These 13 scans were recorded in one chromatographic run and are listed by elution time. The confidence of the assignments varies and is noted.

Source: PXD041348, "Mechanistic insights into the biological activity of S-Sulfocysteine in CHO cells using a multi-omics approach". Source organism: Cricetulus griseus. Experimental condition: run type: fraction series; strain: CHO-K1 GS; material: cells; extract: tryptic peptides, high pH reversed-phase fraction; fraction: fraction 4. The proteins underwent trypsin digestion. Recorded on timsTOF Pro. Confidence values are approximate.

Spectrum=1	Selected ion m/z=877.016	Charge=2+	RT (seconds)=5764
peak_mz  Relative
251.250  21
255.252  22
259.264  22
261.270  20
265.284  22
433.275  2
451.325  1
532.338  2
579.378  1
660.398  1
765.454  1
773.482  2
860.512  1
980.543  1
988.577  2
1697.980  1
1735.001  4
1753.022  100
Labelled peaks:
  451.325 y1 +K[+304.2071]
  579.378 y2 +Q
  765.454 y3 +W
  980.543 y5 +SQ
  433.275 b1 +[+304.2071]-Q
  532.338 b2 +V
  660.398 b3 +Q
  773.482 b4 +L
  860.512 b5 +S
  988.577 b6 +Q
  1753.022 prec
Best hit: [+304.2071]-QVQLSQWQK[+304.2071] (very likely, 90%)
Formula: C67[13C]14H131N17[15N]4O21 | Theoretical neutral mass: 1752.0179 Da | Backbone bonds with an ion: 8 of 8

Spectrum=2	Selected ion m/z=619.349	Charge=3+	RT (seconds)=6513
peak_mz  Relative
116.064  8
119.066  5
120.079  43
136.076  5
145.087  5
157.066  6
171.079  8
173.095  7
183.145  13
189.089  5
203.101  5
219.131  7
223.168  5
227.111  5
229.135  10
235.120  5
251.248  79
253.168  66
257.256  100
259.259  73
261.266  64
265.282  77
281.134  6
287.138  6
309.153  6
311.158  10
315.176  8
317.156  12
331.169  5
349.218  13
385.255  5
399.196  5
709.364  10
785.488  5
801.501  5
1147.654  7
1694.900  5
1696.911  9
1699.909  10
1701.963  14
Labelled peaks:
  385.255 y3 +PLR
  801.501 y6 +FLR
  1147.654 y9 +AQF
  709.364 b4
  120.079 F immonium
Best hit: [+304.2071]-TSSEAQFFLRPLR (very likely, 90%)
Formula: C78[13C]7H135N21[15N]2O23 | Theoretical neutral mass: 1855.0277 Da | Backbone bonds with an ion: 3 of 12

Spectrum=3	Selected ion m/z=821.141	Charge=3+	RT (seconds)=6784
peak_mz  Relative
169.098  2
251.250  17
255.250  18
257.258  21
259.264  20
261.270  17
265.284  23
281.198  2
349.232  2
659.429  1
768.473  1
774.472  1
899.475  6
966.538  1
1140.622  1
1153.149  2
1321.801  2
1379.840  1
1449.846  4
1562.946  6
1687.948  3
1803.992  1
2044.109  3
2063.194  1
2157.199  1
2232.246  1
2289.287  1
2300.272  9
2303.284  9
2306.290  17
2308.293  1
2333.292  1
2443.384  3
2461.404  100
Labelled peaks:
  899.475 y8
  1140.622 y11 +GAL
  1687.948 y13 +K[+304.2071]D
  2044.109 y16 +LQD
  659.429 b3 +[+304.2071]-ILQ
  774.472 b4 +D
  1321.801 b6 +K[+304.2071]D
  1449.846 b8 +GA
  1562.946 b9 +L
  2461.404 prec
Best hit: [+304.2071]-ILQDK[+304.2071]DGALPATMVQPR (very likely, 90%)
Formula: C96[13C]14H187N25[15N]4O31S | Theoretical neutral mass: 2460.4020 Da | Backbone bonds with an ion: 6 of 16

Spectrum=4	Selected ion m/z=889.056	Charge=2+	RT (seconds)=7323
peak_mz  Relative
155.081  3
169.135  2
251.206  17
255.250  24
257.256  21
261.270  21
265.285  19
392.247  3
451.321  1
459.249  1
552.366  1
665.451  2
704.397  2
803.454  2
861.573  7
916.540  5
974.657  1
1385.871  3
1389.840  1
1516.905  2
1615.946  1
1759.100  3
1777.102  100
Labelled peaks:
  451.321 y1 +K[+304.2071]
  552.366 y2 +T
  665.451 y3 +L
  861.573 y5 +PV
  974.657 y6 +L
  1385.871 y11
  392.247 b1 +[+304.2071]-S
  704.397 b5
  803.454 b6 +V
  916.540 b7 +L
  1777.102 prec
Best hit: [+304.2071]-SPGASVLPVLTK[+304.2071] (very likely, 90%)
Formula: C69[13C]14H143N15[15N]4O22 | Theoretical neutral mass: 1776.1006 Da | Backbone bonds with an ion: 7 of 11

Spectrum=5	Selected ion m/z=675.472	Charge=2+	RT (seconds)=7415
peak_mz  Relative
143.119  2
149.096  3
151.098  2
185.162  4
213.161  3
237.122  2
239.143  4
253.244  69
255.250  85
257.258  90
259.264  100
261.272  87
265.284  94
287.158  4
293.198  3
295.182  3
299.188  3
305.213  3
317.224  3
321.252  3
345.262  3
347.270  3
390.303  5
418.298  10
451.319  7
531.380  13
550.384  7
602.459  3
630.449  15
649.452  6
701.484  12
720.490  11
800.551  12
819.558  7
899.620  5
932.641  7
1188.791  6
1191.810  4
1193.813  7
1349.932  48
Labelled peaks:
  451.319 y1 +K[+304.2071]
  550.384 y2 +V
  649.452 y3 +V
  720.490 y4 +A
  819.558 y5 +V
  932.641 y6 +L
  418.298 b1 +[+304.2071]-I
  531.380 b2 +L
  630.449 b3 +V
  701.484 b4 +A
  800.551 b5 +V
  899.620 b6 +V
  390.303 a1
  602.459 a3
  1349.932 prec
  305.213 whole tag
Best hit: [+304.2071]-ILVAVVK[+304.2071] (near certain, 99%)
Formula: C52[13C]14H118N10[15N]4O14 | Theoretical neutral mass: 1348.9303 Da | Backbone bonds with an ion: 6 of 6

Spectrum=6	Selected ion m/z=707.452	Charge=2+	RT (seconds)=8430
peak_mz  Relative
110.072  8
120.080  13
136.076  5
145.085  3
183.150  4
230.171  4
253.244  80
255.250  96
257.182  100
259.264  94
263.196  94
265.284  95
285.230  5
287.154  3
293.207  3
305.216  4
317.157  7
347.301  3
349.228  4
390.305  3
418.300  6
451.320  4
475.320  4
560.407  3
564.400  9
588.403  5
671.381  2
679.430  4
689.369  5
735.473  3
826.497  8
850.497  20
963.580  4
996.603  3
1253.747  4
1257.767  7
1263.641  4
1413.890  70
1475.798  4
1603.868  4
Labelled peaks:
  451.320 y1 +K[+304.2071]
  564.400 y2 +I
  679.430 y3 +D
  826.497 y4 +F
  996.603 y6 +GI
  418.300 b1 +[+304.2071]-L
  475.320 b2 +G
  588.403 b3 +I
  735.473 b4 +F
  850.497 b5 +D
  963.580 b6 +I
  390.305 a1
  560.407 a3
  1413.890 prec
  120.080 F immonium
  305.216 whole tag
Best hit: [+304.2071]-LGIFDIK[+304.2071] (very likely, 90%)
Formula: C55[13C]14H114N10[15N]4O16 | Theoretical neutral mass: 1412.8888 Da | Backbone bonds with an ion: 6 of 6

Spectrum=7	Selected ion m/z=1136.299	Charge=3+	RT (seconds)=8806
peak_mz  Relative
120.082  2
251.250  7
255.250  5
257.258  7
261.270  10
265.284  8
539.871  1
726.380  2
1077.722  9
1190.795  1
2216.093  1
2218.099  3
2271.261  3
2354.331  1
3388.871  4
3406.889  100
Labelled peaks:
  1077.722 y4
  1190.795 y5 +L
  2354.331 y15
  3406.889 prec
  120.082 F immonium
Best hit: [+304.2071]-YFPAGNVVNQGFFEENVLPPK[+304.2071]K[+304.2071] (toss-up, 60%)

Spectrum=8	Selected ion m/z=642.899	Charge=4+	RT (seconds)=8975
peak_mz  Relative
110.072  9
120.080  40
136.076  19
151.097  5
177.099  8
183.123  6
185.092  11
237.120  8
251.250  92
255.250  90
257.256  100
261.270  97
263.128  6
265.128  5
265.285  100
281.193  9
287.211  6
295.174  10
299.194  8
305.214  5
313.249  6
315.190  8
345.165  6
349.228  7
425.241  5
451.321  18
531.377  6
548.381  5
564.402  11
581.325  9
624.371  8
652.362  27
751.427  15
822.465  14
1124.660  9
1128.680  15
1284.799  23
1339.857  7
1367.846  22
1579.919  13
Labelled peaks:
  451.321 y1 +K[+304.2071]
  564.402 y2 +I
  581.325 b2 +[+304.2071]-FE
  652.362 b3 +A
  751.427 b4 +V
  822.465 b5 +A
  1367.846 b7 +LK[+304.2071]
  1579.919 b9 +PD
  624.371 a3
  1339.857 a7
  1284.799 prec²⁺
  425.241 internal-PDLV
  120.080 F immonium
  305.214 whole tag
Best hit: [+304.2071]-FEAVALK[+304.2071]PDLVNVIK[+304.2071] (near certain, 99%)
Formula: C102[13C]21H205N21[15N]6O30 | Theoretical neutral mass: 2567.5872 Da | Backbone bonds with an ion: 8 of 14

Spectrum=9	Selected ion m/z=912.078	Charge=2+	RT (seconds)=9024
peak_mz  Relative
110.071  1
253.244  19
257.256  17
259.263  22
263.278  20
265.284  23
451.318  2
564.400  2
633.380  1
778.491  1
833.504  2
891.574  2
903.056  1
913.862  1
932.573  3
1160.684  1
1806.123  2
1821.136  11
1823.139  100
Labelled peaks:
  451.318 y1 +K[+304.2071]
  564.400 y2 +I
  778.491 y4 +DV
  891.574 y5 +L
  633.380 b3 +[+304.2071]-ITN
  833.504 b5 +SL
  932.573 b6 +V
  1160.684 b8 +LD
  903.056 prec-H2O²⁺
  1823.139 prec
Best hit: [+304.2071]-ITNSLVLDVIK[+304.2071] (very likely, 90%)
Formula: C71[13C]14H149N15[15N]4O23 | Theoretical neutral mass: 1822.1425 Da | Backbone bonds with an ion: 7 of 10

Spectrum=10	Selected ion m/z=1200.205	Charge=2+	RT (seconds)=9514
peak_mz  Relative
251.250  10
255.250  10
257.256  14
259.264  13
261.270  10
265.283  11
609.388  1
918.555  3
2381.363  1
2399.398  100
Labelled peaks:
  609.388 y3 +ASK[+304.2071]
  918.555 b6
  2399.398 prec
Best hit: [+304.2071]-TLANLTPESSLFIVASK[+304.2071] (toss-up, 60%)

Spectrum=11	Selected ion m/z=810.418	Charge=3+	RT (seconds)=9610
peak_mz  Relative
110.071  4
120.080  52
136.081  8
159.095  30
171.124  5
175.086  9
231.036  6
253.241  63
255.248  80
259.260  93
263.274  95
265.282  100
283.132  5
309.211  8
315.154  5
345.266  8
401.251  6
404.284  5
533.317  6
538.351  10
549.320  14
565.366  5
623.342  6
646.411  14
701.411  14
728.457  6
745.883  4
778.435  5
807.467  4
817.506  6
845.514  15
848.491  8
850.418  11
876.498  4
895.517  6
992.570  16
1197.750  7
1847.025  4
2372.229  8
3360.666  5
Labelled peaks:
  538.351 y2 +SK[+304.2071]
  701.411 y3 +Y
  848.491 y4 +F
  404.284 b1 +[+304.2071]-V
  533.317 b2 +E
  646.411 b3 +L
  845.514 b5 +AQ
  992.570 b6 +F
  817.506 a5
  120.080 F immonium
Best hit: [+304.2071]-VELAQFWDQC[+57.0215]FYSK[+304.2071] (near certain, 99%)
Formula: C101[13C]14H167N21[15N]4O30S | Theoretical neutral mass: 2428.2382 Da | Backbone bonds with an ion: 8 of 13

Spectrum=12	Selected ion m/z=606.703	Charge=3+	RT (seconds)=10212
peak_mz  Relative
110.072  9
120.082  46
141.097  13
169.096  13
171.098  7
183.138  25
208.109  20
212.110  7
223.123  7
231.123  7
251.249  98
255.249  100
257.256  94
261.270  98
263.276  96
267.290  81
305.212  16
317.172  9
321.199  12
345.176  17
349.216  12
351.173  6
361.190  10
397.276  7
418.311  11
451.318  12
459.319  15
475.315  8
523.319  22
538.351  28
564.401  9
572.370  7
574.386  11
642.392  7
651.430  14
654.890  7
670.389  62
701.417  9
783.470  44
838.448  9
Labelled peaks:
  451.318 y1 +K[+304.2071]
  538.351 y2 +S
  651.430 y3 +L
  523.319 b2 +[+304.2071]-AF
  670.389 b3 +F
  783.470 b4 +L
  642.392 a3
  120.082 F immonium
  305.212 whole tag
Best hit: [+304.2071]-AFFLLDGVLSK[+304.2071] (near certain, 99%)
Formula: C75[13C]14H142N14[15N]4O21 | Theoretical neutral mass: 1817.0948 Da | Backbone bonds with an ion: 6 of 10

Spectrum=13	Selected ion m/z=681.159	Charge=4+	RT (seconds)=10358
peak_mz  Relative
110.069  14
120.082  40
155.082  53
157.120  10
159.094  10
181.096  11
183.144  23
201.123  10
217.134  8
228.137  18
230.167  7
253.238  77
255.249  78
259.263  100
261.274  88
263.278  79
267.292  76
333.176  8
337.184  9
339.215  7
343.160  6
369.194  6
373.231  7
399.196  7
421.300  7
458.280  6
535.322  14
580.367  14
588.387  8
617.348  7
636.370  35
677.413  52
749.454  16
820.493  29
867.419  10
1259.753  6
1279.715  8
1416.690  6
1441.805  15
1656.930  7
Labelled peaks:
  580.367 y2 +EK[+304.2071]
  677.413 y3 +P
  339.215 y3²⁺
  535.322 b2 +[+304.2071]-VM
  636.370 b3 +T
  749.454 b4 +I
  820.493 b5 +A
  120.082 F immonium
Best hit: [+304.2071]-VMTIAPGLFATPLLTTLPEK[+304.2071] (very likely, 90%)
Formula: C115[13C]14H215N23[15N]4O33S | Theoretical neutral mass: 2720.6047 Da | Backbone bonds with an ion: 6 of 19